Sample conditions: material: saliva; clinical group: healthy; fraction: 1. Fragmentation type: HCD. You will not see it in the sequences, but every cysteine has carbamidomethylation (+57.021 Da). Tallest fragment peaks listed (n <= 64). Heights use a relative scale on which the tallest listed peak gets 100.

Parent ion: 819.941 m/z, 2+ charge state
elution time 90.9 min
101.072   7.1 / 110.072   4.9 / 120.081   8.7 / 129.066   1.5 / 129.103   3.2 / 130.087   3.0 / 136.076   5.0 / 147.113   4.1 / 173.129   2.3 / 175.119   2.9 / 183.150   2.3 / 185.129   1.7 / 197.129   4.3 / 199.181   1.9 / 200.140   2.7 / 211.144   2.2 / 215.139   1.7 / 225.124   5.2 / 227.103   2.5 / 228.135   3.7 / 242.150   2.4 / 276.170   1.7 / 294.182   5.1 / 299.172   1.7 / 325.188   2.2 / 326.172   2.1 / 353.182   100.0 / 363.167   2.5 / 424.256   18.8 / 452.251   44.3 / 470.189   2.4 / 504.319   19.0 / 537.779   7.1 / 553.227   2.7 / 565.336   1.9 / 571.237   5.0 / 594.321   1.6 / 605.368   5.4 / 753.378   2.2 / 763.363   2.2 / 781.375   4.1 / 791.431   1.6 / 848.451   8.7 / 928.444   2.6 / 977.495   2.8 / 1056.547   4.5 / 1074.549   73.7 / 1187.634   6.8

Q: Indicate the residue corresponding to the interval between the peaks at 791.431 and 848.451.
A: That is a gap of 57.020, so it matches glycine (G) (residue mass 57.021).

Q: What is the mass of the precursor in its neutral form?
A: The neutral mass is 1637.867 Da, from (m/z − 1.00728) × 2.

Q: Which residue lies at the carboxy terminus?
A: Residue: lysine (K).

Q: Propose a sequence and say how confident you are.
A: [-17.0265]-QIQVLPEGGETPIFK (prob. 0.99)

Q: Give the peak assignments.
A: 353.18 b(3); 1074.55 y(10); 452.25 b(4); 504.32 y(4); 424.26 a(4); 120.08 F immonium; 848.45 b(8); 101.07 Q immonium; 537.78 y(10)++; 1187.63 y(11); 605.37 y(5); 225.12 b(2); 294.18 y(2); 571.24 PEGGET internal; 1056.55 y(10)-H2O; 197.13 a(2); 147.11 y(1); 228.14 QV internal; 129.10 y(1)-H2O; 130.09 y(1)-NH3; 977.50 y(9); 200.14 QV-CO internal; 227.10 PE internal; 242.15 IQ internal; 470.19 PEGGE internal; 183.15 LP-CO internal; 325.19 a(3); 211.14 LP internal; 565.34 b(5); 276.17 y(2)-H2O; 594.32 y(11)++; 791.43 b(7)

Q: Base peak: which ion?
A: m/z 353.182 is b(3): the first 3 residues (QIQ), charge 1+.